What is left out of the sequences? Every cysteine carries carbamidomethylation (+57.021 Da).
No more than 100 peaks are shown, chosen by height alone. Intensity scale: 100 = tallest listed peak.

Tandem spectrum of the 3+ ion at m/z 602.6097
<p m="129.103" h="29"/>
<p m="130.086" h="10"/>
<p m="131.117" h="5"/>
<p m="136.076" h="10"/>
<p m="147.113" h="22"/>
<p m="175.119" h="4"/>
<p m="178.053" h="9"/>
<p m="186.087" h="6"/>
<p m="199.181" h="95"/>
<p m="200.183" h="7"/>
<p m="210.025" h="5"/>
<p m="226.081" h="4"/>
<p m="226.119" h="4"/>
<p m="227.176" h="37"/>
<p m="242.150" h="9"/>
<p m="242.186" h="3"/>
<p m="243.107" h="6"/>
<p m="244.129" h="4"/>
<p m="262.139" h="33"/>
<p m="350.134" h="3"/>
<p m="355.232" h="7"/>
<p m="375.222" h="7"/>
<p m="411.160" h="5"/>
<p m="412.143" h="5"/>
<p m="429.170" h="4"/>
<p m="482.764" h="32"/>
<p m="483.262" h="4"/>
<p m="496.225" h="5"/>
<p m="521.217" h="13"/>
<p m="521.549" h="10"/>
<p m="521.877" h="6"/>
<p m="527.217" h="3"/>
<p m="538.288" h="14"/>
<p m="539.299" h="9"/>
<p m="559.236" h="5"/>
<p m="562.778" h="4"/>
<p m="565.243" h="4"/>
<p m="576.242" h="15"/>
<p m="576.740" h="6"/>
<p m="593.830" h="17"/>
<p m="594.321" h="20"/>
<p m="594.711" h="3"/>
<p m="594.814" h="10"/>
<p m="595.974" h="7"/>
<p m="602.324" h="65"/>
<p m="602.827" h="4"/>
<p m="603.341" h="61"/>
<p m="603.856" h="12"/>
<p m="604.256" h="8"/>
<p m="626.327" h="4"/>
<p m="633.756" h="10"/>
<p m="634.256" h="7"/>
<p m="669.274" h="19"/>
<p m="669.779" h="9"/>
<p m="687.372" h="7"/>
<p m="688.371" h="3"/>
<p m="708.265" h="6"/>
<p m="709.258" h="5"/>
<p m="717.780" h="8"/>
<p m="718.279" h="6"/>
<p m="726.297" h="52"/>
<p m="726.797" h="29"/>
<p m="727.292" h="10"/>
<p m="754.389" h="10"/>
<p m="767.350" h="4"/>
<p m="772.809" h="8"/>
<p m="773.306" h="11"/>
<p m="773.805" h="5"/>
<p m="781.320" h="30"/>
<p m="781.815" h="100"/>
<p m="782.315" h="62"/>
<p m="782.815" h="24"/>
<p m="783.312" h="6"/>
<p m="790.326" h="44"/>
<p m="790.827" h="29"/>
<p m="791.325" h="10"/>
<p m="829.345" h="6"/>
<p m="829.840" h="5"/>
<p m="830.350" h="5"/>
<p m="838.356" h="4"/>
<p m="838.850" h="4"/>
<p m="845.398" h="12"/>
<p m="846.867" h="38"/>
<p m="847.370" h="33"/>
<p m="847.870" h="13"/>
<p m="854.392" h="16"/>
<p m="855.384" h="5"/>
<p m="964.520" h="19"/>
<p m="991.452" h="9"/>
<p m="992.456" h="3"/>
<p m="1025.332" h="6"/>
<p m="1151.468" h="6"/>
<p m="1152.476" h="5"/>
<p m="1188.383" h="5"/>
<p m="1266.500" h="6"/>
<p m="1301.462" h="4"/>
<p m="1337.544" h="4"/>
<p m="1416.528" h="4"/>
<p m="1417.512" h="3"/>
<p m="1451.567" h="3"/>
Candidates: {"ILQNADCHSNDYIDK": 0.99}
Modifications: only the fixed ones; Precursor error: +1.2 ppm; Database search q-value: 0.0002; Neutral mass: 1804.807 Da; Residues whose order the peaks leave open: N10-D11
What each peak is:
* 129.10 = y1-H2O
* 130.09 = y1-NH3
* 136.08 = imm. Y
* 147.11 = y1
* 186.09 = int. NA
* 199.18 = a2
* 200.18 = a2 isotope
* 227.18 = b2
* 242.15 = int. LQ
* 243.11 = int. QN
* 244.13 = y2-H2O
* 262.14 = y2
* 355.23 = b3
* 375.22 = y3
* 429.17 = int. QNAD
* 496.23 = y8++
* 527.22 = y13+++
* 538.29 = y4
* 576.24 = y9++
* 576.74 = y9++ isotope
* 633.76 = y10++
* 634.26 = y10++ isotope
* 669.27 = y11++
* 669.78 = y11++ isotope
* 717.78 = y12-NH3++
* 718.28 = y12-NH3++ isotope
* 726.30 = y12++
* 726.80 = y12++ isotope
* 727.29 = y12++ 2nd isotope
* 767.35 = y6
* 781.32 = y13-H2O++
* 781.82 = y13-NH3++
* 782.32 = y13-NH3++ isotope
* 782.82 = y13-NH3++ 2nd isotope
* 783.31 = y13-NH3++ 3rd isotope
* 790.33 = y13++
* 790.83 = y13++ isotope
* 791.33 = y13++ 2nd isotope
* 838.36 = y14-NH3++
* 838.85 = y14-NH3++ isotope
* 846.87 = y14++
* 847.37 = y14++ isotope
* 847.87 = y14++ 2nd isotope
* 854.39 = y7
* 991.45 = y8
* 992.46 = y8 isotope
* 1151.47 = y9
* 1152.48 = y9 isotope
* 1266.50 = y10
* 1337.54 = y11
* 1451.57 = y12

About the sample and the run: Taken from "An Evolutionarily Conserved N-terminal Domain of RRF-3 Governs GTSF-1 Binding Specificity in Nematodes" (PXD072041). The study's record names Caenorhabditis briggsae and Pristionchus pacificus. The sample: material: whole animals (gravid adults); genotype: wild type; treatment: IgG control (rabbit IgG); time: adult; extract: immunoprecipitation. Proteolytic enzyme: trypsin. Measured on Q Exactive Plus (HCD).